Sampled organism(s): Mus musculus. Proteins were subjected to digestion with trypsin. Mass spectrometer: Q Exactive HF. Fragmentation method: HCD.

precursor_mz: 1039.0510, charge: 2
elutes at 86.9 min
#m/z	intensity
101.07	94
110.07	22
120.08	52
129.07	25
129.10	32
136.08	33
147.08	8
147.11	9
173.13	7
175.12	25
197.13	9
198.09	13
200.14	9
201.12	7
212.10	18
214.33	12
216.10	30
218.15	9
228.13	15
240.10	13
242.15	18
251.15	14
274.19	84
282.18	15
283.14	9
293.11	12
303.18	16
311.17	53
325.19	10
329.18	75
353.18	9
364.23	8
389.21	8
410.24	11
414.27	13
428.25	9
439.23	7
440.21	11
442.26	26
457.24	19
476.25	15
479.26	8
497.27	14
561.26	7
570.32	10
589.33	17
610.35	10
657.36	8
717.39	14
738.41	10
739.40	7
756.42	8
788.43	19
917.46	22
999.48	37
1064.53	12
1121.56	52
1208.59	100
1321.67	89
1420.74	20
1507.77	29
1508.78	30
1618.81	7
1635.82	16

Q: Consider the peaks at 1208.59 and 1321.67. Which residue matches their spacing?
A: A difference of 113.08 is observed; it matches leucine or isoleucine (L/I), residue mass 113.08.

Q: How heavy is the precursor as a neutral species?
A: Subtract 1.00728 from the m/z and multiply the result by 2: 2076.087 Da.

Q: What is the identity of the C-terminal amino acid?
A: R, arginine.

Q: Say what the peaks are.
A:
101.07,immonium Q
120.08,immonium F
173.13,a2
175.12,y1
198.09,internal SQ-H2O
201.12,b2
216.10,internal SQ
242.15,internal QI
274.19,y2
311.17,b3-H2O
329.18,b3
389.21,y3
414.27,a4
428.25,internal IQSV
442.26,b4
457.24,internal SQIQ
476.25,y4
570.32,b5
589.33,y5
657.36,b6
717.39,y6
738.41,b7-H2O
739.40,b7-NH3
756.42,b7
788.43,y7
917.46,y8
1064.53,y9
1121.56,y10
1208.59,y11
1321.67,y12
1420.74,y13
1507.77,y14
1508.78,y14 isotope
1618.81,y15-NH3
1635.82,y15

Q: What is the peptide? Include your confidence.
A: LSQIQSVISGFEAQLSDVR
Assignment confidence: very high, 99%